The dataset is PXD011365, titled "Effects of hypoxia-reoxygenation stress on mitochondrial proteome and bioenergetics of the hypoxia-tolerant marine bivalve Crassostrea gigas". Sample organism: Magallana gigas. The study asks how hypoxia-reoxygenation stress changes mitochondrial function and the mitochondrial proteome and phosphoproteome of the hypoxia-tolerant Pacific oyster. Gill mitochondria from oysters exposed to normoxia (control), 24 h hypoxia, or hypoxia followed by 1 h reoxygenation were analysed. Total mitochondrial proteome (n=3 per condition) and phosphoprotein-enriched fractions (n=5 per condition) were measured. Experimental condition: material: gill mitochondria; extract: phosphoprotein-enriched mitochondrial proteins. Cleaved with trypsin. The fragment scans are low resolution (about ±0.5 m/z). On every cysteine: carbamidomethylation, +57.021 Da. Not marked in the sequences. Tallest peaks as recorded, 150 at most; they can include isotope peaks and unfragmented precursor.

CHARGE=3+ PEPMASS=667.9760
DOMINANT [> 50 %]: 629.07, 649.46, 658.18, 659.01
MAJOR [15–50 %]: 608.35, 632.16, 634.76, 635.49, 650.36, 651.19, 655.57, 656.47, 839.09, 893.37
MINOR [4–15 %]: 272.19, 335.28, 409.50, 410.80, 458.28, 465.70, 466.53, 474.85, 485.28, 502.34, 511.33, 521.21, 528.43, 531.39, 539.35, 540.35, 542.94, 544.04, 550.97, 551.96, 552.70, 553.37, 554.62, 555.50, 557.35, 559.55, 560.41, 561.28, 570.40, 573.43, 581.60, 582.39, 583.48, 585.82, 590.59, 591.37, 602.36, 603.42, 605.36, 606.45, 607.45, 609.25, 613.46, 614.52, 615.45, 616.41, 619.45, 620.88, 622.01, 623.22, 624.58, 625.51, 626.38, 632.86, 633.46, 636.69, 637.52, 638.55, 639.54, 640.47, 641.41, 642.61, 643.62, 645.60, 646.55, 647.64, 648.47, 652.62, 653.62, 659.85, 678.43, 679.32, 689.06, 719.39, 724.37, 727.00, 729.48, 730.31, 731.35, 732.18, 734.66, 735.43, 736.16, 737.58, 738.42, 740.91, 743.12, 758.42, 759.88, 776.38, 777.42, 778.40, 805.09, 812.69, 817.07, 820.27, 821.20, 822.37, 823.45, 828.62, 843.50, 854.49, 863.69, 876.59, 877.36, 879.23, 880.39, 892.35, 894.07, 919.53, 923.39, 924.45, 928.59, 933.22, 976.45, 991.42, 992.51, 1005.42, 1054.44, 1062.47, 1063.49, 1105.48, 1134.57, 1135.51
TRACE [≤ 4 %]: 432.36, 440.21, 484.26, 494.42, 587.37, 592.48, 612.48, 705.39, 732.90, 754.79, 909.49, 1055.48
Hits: {"HLKDNPDQMTSSSEDGIK": 0.99}
Elemental formula: C81H132N24O33S
Mass error: -2.4 ppm
Backbone bonds with an ion: 11 of 17
Measured neutral mass: 2000.906 Da
Residues whose order the peaks leave open: H1-L2, D4-N5, S13-I17
Identified fragments:
- b(7)++, 410.80
- b(9)++, 540.35
- b(5), 608.35
- b(5) isotope, 609.25
- b(17)+++, 619.45
- b(11)++, 634.76
- y(6), 648.47
- y(12)++, 649.46
- b(6), 705.39
- y(7), 735.43
- y(15)++, 812.69
- y(8), 822.37
- y(8) isotope, 823.45
- y(16)++, 876.59
- y(9), 923.39
- y(9) isotope, 924.45
- y(10), 1054.44
- y(10) isotope, 1055.48